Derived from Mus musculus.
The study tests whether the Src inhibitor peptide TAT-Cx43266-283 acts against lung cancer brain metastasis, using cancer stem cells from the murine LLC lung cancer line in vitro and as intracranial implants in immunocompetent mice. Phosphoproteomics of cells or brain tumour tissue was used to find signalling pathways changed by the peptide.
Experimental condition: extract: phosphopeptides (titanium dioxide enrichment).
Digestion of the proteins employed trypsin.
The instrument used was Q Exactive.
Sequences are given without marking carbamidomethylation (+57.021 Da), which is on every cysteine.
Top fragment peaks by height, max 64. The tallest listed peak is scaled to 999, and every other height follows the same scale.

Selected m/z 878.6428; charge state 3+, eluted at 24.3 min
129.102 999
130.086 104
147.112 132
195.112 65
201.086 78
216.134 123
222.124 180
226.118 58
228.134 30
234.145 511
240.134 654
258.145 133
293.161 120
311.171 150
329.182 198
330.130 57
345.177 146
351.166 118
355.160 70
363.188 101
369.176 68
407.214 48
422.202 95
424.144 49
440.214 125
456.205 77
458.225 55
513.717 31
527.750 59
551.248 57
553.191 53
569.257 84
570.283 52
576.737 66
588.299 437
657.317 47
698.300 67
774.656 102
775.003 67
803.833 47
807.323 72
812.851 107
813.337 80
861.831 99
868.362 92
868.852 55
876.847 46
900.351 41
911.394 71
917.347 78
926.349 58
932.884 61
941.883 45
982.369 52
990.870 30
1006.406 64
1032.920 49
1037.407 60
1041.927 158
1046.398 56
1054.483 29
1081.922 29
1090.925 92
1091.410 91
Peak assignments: {"y1": 147.11, "y2": 234.15, "y3": 363.19, "y5": 588.30, "y7": 911.39, "y7(2+)": 456.21, "y8(2+)": 513.72, "b2": 258.15, "b3": 329.18, "b4": 458.23, "y1-18": 129.10, "y1-17": 130.09, "y2-18": 216.13, "y3-18": 345.18, "y5-18": 570.28, "y6-98": 657.32, "y7-98(2+)": 407.21, "y10-98(2+)": 576.74, "b2-18": 240.13, "b3-18": 311.17, "b4-18": 440.21, "b5-18": 569.26, "b6-18": 698.30, "b8-17": 813.34, "internal AE": 201.09, "internal PQ": 226.12, "internal AEE": 330.13, "internal PQE": 355.16}
Proposed peptide: EKAEEEGGS[Phospho]EEEGS[Phospho]DRS[Phospho]PQESK [moderate, 75%]
Observed mass: 2632.907 Da